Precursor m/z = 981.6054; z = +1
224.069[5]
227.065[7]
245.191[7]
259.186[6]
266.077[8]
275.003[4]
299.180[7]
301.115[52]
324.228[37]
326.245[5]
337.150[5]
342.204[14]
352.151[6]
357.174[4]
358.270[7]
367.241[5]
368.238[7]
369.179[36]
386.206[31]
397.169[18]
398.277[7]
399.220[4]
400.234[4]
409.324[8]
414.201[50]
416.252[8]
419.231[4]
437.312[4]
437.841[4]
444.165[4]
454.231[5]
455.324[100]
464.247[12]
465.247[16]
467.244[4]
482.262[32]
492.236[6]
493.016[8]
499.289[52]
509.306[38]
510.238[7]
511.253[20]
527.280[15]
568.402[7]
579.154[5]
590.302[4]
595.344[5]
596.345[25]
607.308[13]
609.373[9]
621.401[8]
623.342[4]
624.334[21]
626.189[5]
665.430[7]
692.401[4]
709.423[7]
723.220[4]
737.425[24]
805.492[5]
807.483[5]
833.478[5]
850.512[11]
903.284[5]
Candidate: GQDLLPLLL (confidence 99%)
Molecular formula: C46H80N10O13
Calculated monoisotopic mass: 980.5906 Da
Error: +7.6 ppm
Matched intensity: 58%
Cleavages seen: 6 of 8
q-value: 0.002
Protein: Arylsulfatase L (ARSL, P51690)
Protein positions: 434-442
Organism: Homo sapiens
Neutral mass: 980.598 Da
Order taken from the database: G1-D3
Peak labels: y2 (245.191), b3 (301.115), int LLP (324.228), int DLL (342.204), int QDL (357.174), y3 (358.270), a4 (386.206), b4-NH3 (397.169), b4 (414.201), y4-H2O (437.312), y4 (455.324), a5 (499.289), b5 (527.280), y5 (568.402), a6 (596.345), b6-NH3 (607.308), b6 (624.334), a7 (709.423), b7 (737.425), b8-NH3 (833.478), b8 (850.512)

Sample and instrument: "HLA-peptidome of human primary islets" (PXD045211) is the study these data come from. The sample under study is from Homo sapiens. The study asks how interferon-alpha changes the HLA class I peptide repertoire presented by pancreatic beta cells, relevant to type 1 diabetes. This dataset holds the validation arm: HLA-I-bound peptides eluted from untreated primary human islet preparations from two non-diabetic donors, each injected twice. Sample details: material: pancreatic islets; clinical group: non-diabetic donor; treatment: none (untreated); extract: HLA class I-bound peptides (W6/32 immunoprecipitation). Measurement was carried out with no protease digestion. Measurements were performed with timsTOF SCP as the instrument.